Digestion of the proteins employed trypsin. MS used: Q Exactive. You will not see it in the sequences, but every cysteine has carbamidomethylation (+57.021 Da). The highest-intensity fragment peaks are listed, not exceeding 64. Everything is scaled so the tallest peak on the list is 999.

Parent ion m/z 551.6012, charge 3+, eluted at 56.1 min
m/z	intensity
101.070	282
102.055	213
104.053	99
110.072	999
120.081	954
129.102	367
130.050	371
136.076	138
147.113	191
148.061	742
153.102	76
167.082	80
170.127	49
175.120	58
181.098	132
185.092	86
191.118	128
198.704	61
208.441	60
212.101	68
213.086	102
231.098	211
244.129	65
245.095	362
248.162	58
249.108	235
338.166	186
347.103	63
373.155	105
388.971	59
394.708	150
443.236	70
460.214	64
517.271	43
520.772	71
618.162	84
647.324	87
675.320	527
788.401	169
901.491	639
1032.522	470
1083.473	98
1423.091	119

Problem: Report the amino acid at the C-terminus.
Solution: E, that is, glutamate.

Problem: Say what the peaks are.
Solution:
y1 148.061
y2 249.108
b2 244.129
b5 675.320
b5²⁺ 338.166
b6 788.401
b6²⁺ 394.708
b7 901.491
y1-H2O 130.050
y2-H2O 231.098
a5 647.324
internal PM(+15.99) 245.095
internal PM(+15.99)Q 373.155
Imm-Q 101.070
Imm-E 102.055
Imm-M 104.053
Imm-H 110.072
Imm-F 120.081

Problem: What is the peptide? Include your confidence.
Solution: KDFFHIIMPM(+15.99)QTE - probable, 95% or KDFFHIIM(+15.99)PMQTE - unlikely, 5%
Same sequence; the site is what is uncertain.

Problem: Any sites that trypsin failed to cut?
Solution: Cleavage did not occur after K1; the total is 1.